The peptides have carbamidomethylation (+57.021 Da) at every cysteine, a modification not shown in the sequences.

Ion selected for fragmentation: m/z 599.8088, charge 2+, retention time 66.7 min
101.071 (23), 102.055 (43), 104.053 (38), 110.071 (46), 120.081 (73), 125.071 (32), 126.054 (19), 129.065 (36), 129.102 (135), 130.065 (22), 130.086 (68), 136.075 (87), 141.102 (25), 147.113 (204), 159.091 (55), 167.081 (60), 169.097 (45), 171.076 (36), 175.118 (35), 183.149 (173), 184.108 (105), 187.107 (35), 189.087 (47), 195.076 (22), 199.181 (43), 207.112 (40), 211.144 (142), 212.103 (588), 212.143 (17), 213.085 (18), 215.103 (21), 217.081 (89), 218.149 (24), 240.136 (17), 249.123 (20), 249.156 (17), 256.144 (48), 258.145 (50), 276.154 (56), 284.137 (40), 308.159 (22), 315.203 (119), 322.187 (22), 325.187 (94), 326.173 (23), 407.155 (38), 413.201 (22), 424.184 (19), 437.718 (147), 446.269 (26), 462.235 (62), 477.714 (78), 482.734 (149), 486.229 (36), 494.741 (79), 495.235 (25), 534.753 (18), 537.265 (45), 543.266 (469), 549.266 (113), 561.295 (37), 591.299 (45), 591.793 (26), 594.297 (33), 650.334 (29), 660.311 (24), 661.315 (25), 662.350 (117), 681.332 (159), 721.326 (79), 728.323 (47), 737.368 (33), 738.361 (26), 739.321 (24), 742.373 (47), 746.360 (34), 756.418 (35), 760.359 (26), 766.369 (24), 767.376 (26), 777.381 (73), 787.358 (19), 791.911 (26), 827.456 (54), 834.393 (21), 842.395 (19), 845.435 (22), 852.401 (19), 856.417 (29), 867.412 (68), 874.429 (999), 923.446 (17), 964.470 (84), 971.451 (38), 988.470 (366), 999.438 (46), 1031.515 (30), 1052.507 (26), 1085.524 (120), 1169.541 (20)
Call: LPNPDLSWEK
Estimated confidence: 99%
Lower-ranked matches: none
Mods: none
Precursor mass error: +0.0 ppm
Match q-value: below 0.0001
Identified fragments:
y1: 147.113
y2: 276.154
y3: 462.235
y4: 549.266
y5: 662.350
y6: 777.381
y7: 874.429
y7²⁺: 437.718
y8: 988.470
y8²⁺: 494.741
y9: 1085.524
y9²⁺: 543.266
b2: 211.144
b3: 325.187
b5: 537.265
b9: 1052.507
y1-H2O: 129.102
y1-NH3: 130.086
y2-H2O: 258.145
y7-H2O: 856.417
y8-NH3: 971.451
y8-NH3²⁺: 486.229
y9-NH3²⁺: 534.753
b3-NH3: 308.159
a2: 183.149
p-NH3²⁺: 591.299
internal-PN-CO: 184.108
internal-PN: 212.103
internal-PD: 213.085
internal-PDL: 326.173
internal-PDLS: 413.201
internal-PNPD: 424.184
internal-PDLSWE: 728.323
Imm-E: 102.055
Imm-W: 159.091

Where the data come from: Protease for the digest: trypsin. Spectra were recorded on Orbitrap Exploris 480 using HCD fragmentation.